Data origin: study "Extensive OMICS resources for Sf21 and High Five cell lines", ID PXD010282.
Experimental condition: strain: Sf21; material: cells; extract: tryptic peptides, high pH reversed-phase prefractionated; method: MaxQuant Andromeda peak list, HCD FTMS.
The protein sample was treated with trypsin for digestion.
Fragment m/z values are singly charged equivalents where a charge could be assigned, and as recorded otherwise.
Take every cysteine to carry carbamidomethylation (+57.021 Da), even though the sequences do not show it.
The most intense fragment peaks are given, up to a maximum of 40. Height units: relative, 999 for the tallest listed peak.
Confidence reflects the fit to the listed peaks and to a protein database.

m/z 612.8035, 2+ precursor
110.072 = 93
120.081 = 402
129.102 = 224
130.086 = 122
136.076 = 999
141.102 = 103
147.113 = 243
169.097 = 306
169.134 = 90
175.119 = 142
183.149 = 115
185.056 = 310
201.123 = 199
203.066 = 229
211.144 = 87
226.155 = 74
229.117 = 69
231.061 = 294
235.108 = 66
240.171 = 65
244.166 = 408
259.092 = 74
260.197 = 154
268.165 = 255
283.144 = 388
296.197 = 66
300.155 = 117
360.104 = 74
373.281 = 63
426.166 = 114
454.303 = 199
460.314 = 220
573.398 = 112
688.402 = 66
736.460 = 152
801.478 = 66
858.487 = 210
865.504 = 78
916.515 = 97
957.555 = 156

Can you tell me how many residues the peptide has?
10 residues.

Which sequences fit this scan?
DDEEYISLLK, probability 99%

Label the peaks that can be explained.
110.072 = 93 unknown
120.081 = 402 unknown
129.102 = 224 y1-18
130.086 = 122 y1-17
136.076 = 999 imm. Y
141.102 = 103 unknown
147.113 = 243 y1
169.097 = 306 unknown
169.134 = 90 unknown
175.119 = 142 unknown
183.149 = 115 unknown
185.056 = 310 unknown
201.123 = 199 unknown
203.066 = 229 a2
211.144 = 87 unknown
226.155 = 74 unknown
229.117 = 69 unknown
231.061 = 294 b2
235.108 = 66 unknown
240.171 = 65 unknown
244.166 = 408 unknown
259.092 = 74 unknown
260.197 = 154 y2
268.165 = 255 unknown
283.144 = 388 unknown
296.197 = 66 unknown
300.155 = 117 unknown
360.104 = 74 b3
373.281 = 63 y3
426.166 = 114 unknown
454.303 = 199 unknown
460.314 = 220 y4
573.398 = 112 y5
688.402 = 66 unknown
736.460 = 152 y6
801.478 = 66 unknown
858.487 = 210 unknown
865.504 = 78 y7
916.515 = 97 unknown
957.555 = 156 unknown